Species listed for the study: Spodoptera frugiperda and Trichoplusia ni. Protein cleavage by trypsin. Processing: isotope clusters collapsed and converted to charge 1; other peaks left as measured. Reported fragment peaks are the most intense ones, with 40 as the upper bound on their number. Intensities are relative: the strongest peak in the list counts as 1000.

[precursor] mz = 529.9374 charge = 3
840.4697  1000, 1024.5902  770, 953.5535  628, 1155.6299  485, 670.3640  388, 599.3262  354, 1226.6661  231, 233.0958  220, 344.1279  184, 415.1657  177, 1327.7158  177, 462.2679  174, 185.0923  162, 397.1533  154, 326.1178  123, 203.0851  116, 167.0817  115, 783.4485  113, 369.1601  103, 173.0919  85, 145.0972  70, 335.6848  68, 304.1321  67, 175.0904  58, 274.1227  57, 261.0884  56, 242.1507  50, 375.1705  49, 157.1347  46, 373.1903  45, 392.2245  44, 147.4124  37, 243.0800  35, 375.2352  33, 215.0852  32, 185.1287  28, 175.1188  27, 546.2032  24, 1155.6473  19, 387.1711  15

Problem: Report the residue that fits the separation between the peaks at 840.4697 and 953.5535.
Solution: The spacing of 113.0838 matches leucine or isoleucine (L/I), whose residue mass is 113.0841.

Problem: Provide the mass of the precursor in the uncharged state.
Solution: The m/z less the proton mass (1.00728), all multiplied by 3, is 1586.790 Da.

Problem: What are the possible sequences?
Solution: EMTAMALGLAHSLSR - 99%

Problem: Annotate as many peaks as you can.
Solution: 175.1188: y1, 375.2352: y3, 462.2679: y4, 599.3262: y5, 670.3640: y6, 335.6848: y6(2+), 783.4485: y7, 392.2245: y7(2+), 840.4697: y8, 953.5535: y9, 1024.5902: y10, 1155.6299: y11, 1226.6661: y12, 1327.7158: y13, 261.0884: b2, 243.0800: b2-18, 344.1279: b3-18, 415.1657: b4-18, 546.2032: b5-18, 233.0958: a2, 145.0972: internal TA-28, 157.1347: internal AL-28, 173.0919: internal TA, 175.0904: internal AM-28, 185.1287: internal AL, 203.0851: internal AM, 242.1507: internal ALG, 274.1227: internal AMA, 304.1321: internal MTA, 373.1903: internal MALG, 375.1705: internal TAMA

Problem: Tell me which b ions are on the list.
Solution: b2.

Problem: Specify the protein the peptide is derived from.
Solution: Nucleolar protein 58 (SFRICE_027151, A0A2H1X0C1, Spodoptera frugiperda), residues 135 to 149 (other genes whose proteins hold it: 2).

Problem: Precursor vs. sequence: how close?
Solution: Calculated m/z 529.9376 implies an error of -0.3 ppm.

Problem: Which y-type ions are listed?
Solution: y1, y3, y4, y5, y6, y7, y8, y9, y10, y11, y12 and y13.